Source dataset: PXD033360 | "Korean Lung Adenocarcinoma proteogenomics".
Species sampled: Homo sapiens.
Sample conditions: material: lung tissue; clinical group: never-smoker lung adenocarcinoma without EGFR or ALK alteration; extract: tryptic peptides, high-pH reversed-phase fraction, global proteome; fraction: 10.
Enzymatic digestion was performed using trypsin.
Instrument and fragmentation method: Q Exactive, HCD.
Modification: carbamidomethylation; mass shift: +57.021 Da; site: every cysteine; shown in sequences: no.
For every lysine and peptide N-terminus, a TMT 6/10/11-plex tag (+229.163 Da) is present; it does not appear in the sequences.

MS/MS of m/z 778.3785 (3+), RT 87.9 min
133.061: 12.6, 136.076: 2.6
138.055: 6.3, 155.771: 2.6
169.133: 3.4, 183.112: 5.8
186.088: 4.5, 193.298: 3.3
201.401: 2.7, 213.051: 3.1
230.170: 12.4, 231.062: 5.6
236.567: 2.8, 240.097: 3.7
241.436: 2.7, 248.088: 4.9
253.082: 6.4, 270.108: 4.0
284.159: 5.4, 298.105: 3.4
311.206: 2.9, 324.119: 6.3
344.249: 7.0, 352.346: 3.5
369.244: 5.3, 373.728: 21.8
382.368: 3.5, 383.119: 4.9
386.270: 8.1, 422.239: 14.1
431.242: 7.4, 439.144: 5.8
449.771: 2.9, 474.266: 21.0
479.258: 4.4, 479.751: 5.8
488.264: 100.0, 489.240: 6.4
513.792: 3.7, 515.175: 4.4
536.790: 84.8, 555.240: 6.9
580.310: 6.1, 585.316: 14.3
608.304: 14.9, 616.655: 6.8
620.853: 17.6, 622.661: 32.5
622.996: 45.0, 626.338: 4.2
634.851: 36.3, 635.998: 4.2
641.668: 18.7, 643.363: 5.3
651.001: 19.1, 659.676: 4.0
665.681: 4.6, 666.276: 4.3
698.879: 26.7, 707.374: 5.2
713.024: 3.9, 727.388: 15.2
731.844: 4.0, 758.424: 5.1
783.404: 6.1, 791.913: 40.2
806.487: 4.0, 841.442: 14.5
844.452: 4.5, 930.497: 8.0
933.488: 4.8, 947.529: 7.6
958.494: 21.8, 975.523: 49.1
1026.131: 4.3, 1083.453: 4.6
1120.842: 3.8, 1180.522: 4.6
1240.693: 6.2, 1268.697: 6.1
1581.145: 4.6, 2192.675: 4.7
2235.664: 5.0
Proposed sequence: RPQYSNPPVQGEVM[Oxidation]EGADN (prob. 0.90)
Monoisotopic mass: 2332.0957 Da
Matched intensity: 57%
Cleavages seen: 12 of 18
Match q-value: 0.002
Protein: Y-box-binding protein 1 (YBX1, P67809)
Protein's organism: Homo sapiens
Neutral mass: 2332.114 Da
Termini: one end was not made by the enzyme
Order taken from the database: P2-S5, M14-A17
Peak annotations:
133.061,y_1+
136.076,imm Y
186.088,int QG
230.170,cleaved tag
231.062,y_2-NH3+
248.088,y_2+
386.270,b_1+
422.239,b_5-H2O++
431.242,b_5++
479.258,b_6-H2O++
479.751,b_6-NH3++
488.264,b_6++
536.790,b_7++
585.316,b_8++
608.304,int PPVQGE
626.338,b_9-NH3++
634.851,b_9++
698.879,b_10++
727.388,b_11++
783.404,b_12-NH3++
791.913,b_12++
841.442,b_13++
844.452,b_5-NH3+
947.529,a_6+
958.494,b_6-NH3+
975.523,b_6+
1240.693,a_9+
1268.697,b_9+